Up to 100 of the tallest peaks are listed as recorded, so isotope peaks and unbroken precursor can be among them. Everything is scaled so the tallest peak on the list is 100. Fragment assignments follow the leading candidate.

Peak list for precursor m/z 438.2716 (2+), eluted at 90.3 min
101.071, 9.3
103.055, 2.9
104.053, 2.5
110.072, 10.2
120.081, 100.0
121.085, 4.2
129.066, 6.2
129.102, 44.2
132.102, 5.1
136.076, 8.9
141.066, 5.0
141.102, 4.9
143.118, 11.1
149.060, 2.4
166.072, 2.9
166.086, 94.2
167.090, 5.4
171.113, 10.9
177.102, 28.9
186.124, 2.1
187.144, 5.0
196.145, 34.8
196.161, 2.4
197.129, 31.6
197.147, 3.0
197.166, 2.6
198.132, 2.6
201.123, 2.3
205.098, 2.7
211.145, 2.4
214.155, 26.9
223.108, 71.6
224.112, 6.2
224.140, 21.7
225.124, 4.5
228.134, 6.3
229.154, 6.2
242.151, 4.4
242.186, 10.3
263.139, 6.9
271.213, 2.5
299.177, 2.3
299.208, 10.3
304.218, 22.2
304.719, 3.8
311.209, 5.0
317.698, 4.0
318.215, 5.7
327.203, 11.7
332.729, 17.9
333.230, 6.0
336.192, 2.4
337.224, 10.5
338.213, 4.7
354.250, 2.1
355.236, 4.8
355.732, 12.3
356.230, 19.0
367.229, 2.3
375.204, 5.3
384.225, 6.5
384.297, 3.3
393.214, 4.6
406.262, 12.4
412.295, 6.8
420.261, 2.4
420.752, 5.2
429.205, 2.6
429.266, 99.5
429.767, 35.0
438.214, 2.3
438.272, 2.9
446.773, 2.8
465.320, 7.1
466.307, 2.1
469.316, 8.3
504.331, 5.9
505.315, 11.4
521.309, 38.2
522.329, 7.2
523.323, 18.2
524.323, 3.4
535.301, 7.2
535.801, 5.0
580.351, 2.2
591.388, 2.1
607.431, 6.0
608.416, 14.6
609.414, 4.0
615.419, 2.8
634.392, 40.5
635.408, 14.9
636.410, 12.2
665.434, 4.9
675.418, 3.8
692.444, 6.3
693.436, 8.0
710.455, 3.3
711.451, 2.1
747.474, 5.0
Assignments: 101.071 is a1 | 120.081 is imm(F) | 121.085 is imm(F) 13C | 143.118 is GL-CO internal | 166.086 is y1 | 167.090 is y1 13C | 171.113 is GL internal | 186.124 is KG internal | 205.098 is y2-H2O | 214.155 is a2 | 223.108 is y2 | 224.112 is y2 13C | 224.140 is b2-H2O | 225.124 is b2-NH3 | 228.134 is GLG internal | 242.151 is b2 | 242.186 is LK internal | 299.208 is LKG internal | 317.698 is y6^2 | 318.215 is b6-H2O^2 | 336.192 is y3 | 337.224 is b3-H2O | 355.236 is b3 | 355.732 is b7^2 | 356.230 is KGLG internal | 375.204 is y4-H2O | 393.214 is y4 | 412.295 is LLKG internal | 429.266 is parent-H2O^2 | 429.767 is parent-H2O^2 13C | 438.272 is parent^2 | 465.320 is b4-H2O | 466.307 is b4-NH3 | 521.309 is y5 | 523.323 is b5-NH3 | 524.323 is b5-NH3 13C | 634.392 is y6 | 692.444 is b7-H2O | 693.436 is b7-NH3 | 710.455 is b7 | 747.474 is y7
Candidate sequences: {"QLLKGLGF": "99%"}
Modifications: none | Molecular formula: C42H70N10O10 | Calculated mass: 874.5276 Da | Explained intensity: 62% | Backbone bonds with an ion: 7 of 7 | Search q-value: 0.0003 | Species: Homo sapiens | Neutral mass: 874.529 Da | Order not shown by the fragments: none

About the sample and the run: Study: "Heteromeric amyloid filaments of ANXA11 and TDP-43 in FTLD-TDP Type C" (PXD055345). The biological source of the sample is Homo sapiens. Recorded for this sample: material: prefrontal cortex, sarkosyl-insoluble filament extract; clinical group: FTLD-TDP type C; extract: sarkosyl-insoluble, chymotrypsin digest; fraction: 3. The digest was prepared with chymotrypsin. Run on Q Exactive Plus, fragmented with HCD.